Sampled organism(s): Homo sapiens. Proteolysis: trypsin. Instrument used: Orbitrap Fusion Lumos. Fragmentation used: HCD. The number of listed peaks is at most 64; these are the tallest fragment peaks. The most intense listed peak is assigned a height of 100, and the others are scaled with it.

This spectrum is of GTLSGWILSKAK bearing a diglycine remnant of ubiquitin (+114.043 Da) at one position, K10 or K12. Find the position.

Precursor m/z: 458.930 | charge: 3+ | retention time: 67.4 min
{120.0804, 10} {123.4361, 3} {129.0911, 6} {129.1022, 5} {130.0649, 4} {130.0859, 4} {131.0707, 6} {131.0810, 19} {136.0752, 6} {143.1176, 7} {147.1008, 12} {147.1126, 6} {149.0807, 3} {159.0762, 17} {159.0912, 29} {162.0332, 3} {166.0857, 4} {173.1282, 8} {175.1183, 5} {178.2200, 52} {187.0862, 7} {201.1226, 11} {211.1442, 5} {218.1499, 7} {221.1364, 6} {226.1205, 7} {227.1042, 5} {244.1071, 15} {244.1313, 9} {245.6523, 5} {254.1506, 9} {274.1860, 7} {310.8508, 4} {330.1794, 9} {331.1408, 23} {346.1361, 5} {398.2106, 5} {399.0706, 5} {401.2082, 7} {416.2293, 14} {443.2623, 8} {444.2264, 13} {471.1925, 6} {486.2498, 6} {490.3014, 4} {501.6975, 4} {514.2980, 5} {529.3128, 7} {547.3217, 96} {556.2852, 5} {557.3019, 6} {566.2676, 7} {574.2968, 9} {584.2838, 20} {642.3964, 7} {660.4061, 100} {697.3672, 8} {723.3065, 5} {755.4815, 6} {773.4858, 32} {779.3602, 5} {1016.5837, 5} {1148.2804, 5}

The modification must be on K10, not on K12, to fit y1 at 147.1126 and y2 at 218.1499. The modification lies on K10, hence GTLSGWILSK[GG]AK.

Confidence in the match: 0.99
Peak assignments: y1 (147.1126) | y2 (218.1499) | y4 (547.3217) | y5 (660.4061) | y6 (773.4858) | y8 (1016.5837) | b2 (159.0762) | y1-H2O (129.1022) | y1-NH3 (130.0859) | y2-NH3 (201.1226) | y3-NH3 (443.2623) | y4-H2O (529.3128) | y5-H2O (642.3964) | y6-H2O (755.4815) | b3-H2O (254.1506) | b6-H2O (584.2838) | b7-H2O (697.3672) | a2 (131.0810) | int GW (244.1071) | int SK[GG] (330.1794) | int SGW (331.1408) | int LSGW (444.2264) | int LSK[GG]A (514.2980) | imm(W) (159.0912)